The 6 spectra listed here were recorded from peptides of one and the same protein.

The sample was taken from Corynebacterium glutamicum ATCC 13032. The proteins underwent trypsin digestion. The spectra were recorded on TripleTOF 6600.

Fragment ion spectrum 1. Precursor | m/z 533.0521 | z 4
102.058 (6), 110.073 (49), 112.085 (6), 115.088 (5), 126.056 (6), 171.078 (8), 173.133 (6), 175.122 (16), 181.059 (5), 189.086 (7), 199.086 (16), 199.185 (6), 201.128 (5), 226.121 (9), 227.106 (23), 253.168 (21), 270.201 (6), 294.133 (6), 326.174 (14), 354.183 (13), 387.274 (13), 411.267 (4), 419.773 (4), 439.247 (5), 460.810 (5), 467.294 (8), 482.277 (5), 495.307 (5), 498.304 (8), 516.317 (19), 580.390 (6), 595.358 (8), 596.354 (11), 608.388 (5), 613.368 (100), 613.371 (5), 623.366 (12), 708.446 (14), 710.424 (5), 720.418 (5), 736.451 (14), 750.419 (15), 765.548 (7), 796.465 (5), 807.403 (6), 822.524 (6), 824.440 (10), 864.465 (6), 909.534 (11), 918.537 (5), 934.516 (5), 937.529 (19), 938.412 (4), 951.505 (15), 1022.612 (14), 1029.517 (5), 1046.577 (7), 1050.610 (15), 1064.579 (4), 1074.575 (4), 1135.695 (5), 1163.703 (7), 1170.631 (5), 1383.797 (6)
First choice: ESIILRPQQISNHPEVIR
Confidence in the match: near certain
Assignments: 175.122 y1, 387.274 y3, 516.317 y4, 613.368 y5, 750.419 y6, 864.465 y7, 951.505 y8, 1064.579 y9, 937.529 b8, 498.304 y4-18, 595.358 y5-18, 1046.577 y9-18, 189.086 a2, 226.121 int PQ, 326.174 int PEV, 495.307 int LRPQ, 110.073 imm. H, 112.085 imm. R-17

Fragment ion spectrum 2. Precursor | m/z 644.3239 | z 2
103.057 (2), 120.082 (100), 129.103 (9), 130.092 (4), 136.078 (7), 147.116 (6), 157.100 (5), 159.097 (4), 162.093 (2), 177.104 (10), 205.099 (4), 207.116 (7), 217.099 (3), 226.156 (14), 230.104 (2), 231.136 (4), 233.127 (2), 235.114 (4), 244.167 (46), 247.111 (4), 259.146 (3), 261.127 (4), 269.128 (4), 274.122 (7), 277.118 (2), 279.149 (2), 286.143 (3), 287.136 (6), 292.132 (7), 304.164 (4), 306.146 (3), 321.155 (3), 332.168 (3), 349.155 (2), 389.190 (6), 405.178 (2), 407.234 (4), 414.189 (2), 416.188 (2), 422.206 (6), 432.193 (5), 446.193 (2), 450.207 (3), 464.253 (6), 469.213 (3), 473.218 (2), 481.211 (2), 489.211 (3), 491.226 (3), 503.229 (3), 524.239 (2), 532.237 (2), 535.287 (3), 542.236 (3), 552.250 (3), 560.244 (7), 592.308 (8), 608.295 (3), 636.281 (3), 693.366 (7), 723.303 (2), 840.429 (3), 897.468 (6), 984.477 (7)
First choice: VGFSGFTGAGYPK
Confidence in the match: near certain
Assignments: 244.167 y2, 407.234 y3, 464.253 y4, 535.287 y5, 592.308 y6, 693.366 y7, 840.429 y8, 984.477 y10, 157.100 b2, 304.164 b3, 226.156 y2-18, 129.103 a2, 177.104 int GF-28, 205.099 int GF, 261.127 int YP, 274.122 int GFS-18, 287.136 int TGAG, 292.132 int GFS, 306.146 int GFT, 349.155 int GFSG, 120.082 imm. F, 136.078 imm. Y

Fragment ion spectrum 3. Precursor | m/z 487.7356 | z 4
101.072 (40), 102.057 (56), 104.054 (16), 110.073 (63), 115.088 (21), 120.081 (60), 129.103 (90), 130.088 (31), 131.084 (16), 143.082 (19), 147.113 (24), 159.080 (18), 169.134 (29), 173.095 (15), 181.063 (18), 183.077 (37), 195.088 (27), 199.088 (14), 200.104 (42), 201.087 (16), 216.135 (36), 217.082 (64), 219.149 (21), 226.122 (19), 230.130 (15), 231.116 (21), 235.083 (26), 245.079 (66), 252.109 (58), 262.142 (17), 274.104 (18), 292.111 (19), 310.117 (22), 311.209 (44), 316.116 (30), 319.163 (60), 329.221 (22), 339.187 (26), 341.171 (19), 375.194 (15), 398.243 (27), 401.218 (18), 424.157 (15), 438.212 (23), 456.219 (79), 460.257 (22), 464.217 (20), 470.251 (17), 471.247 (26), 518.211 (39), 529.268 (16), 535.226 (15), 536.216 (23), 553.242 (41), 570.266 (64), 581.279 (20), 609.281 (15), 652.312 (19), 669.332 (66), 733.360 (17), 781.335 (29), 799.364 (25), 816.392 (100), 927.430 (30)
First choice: SKLMSADEAAQFVNHGDK
Confidence in the match: near certain
Assignments: 147.113 y1, 262.142 y2, 319.163 y3, 456.219 y4, 570.266 y5, 669.332 y6, 816.392 y7, 216.135 b2, 329.221 b3, 460.257 b4, 733.360 b7, 129.103 y1-18, 130.088 y1-17, 438.212 y4-18, 553.242 y5-17, 652.312 y6-17, 799.364 y7-17, 927.430 y8-17, 464.217 y8-17^2+, 311.209 b3-18, 115.088 int AA-28, 143.082 int AA, 173.095 int EA-28, 183.077 int EA-18, 195.088 int HG, 200.104 int AQ, 201.087 int EA, 217.082 int DE-28, 245.079 int DE, 252.109 int NH, 274.104 int SAD, 310.117 int HGD, 316.116 int ADE, 424.157 int NHGD, 101.072 imm. Q, 102.057 imm. E, 104.054 imm. M, 110.073 imm. H, 120.081 imm. F

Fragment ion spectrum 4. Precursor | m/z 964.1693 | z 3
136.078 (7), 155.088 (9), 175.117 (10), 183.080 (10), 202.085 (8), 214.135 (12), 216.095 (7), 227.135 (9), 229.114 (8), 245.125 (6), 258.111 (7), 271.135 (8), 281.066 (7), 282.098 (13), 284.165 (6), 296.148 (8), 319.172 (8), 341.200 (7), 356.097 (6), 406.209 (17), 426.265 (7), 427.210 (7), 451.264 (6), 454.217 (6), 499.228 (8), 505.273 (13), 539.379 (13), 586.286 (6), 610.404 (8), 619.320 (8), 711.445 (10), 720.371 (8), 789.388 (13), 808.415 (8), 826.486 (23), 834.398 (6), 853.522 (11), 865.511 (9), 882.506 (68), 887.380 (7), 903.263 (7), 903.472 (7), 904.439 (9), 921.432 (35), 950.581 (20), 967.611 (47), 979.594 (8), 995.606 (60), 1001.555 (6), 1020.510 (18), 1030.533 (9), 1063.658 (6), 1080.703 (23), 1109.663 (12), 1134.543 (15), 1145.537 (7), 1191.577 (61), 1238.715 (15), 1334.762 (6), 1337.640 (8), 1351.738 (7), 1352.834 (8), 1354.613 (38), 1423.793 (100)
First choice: RVGLIATNGLIEADIYGNVNSTNVSGSR
Confidence in the match: near certain
Assignments: 175.117 y1, 319.172 y3, 406.209 y4, 505.273 y5, 619.320 y6, 720.371 y7, 921.432 y9, 1020.510 y10, 1134.543 y11, 1191.577 y12, 1354.613 y13, 610.404 b6, 711.445 b7, 882.506 b9, 995.606 b10, 1423.793 b14, 245.125 y2-17, 789.388 y8-18, 967.611 a10, 136.078 imm. Y

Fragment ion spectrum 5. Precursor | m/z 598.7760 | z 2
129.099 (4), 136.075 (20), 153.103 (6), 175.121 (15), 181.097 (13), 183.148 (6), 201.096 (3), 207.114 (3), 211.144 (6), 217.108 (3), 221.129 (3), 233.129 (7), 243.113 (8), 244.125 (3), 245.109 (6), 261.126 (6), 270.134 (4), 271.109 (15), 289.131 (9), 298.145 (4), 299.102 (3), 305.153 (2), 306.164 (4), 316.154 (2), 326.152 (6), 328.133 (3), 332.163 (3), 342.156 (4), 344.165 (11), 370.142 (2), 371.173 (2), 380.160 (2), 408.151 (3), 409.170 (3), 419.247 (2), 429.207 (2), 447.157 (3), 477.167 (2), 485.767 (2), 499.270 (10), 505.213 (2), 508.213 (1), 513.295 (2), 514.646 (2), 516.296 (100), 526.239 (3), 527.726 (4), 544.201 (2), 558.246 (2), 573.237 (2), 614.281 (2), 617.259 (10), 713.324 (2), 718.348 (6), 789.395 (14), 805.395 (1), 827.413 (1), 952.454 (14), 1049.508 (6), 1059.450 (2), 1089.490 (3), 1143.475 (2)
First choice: M[+15.9949]PYASDPIMR
Confidence in the match: near certain
Assignments: 175.121 y1, 306.164 y2, 419.247 y3, 516.296 y4, 718.348 y6, 789.395 y7, 952.454 y8, 1049.508 y9, 289.131 y2-17, 499.270 y4-17, 181.097 b2-64, 617.259 b6-64, 380.160 a3, 183.148 int PI-28, 211.144 int PI, 233.129 int PY-28, 261.126 int PY, 332.163 int PYA, 136.075 imm. Y

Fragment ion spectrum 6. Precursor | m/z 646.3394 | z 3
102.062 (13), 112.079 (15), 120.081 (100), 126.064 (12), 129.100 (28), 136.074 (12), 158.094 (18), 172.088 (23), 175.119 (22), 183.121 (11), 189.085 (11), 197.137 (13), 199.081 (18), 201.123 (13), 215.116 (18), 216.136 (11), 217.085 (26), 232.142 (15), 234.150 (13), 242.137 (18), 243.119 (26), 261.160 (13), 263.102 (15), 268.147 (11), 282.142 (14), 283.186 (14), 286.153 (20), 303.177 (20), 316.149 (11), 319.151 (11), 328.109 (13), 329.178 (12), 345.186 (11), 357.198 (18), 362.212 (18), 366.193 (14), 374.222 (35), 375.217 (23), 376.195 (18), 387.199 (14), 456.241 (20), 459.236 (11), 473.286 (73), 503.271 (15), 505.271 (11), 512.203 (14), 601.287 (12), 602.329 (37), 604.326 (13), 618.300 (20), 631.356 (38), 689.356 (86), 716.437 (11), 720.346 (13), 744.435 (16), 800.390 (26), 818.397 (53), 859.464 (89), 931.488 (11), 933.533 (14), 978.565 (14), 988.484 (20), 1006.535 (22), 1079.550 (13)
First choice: KIAGNFLDFLESEVAAGR
Confidence in the match: near certain
Assignments: 175.119 y1, 232.142 y2, 303.177 y3, 473.286 y5, 602.329 y6, 689.356 y7, 345.186 y7^2+, 818.397 y8, 931.488 y9, 631.356 b6, 744.435 b7, 859.464 b8, 1006.535 b9, 158.094 y1-17, 215.116 y2-17, 286.153 y3-17, 800.390 y8-18, 261.160 int FL, 263.102 int DF, 316.149 int SEV, 120.081 imm. F

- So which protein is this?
  Acetyl-CoA hydrolase (Cgl2569, Q8NMK4).

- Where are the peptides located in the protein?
  SKLMSADEAAQFVNHGDK (23-40), VGFSGFTGAGYPK (41-53), MPYASDPIMR (101-110), KIAGNFLDFLESEVAAGR (250-267), ESIILRPQQISNHPEVIR (345-362), RVGLIATNGLIEADIYGNVNSTNVSGSR (363-390).

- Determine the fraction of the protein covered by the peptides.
  105 of 513 residues (20%).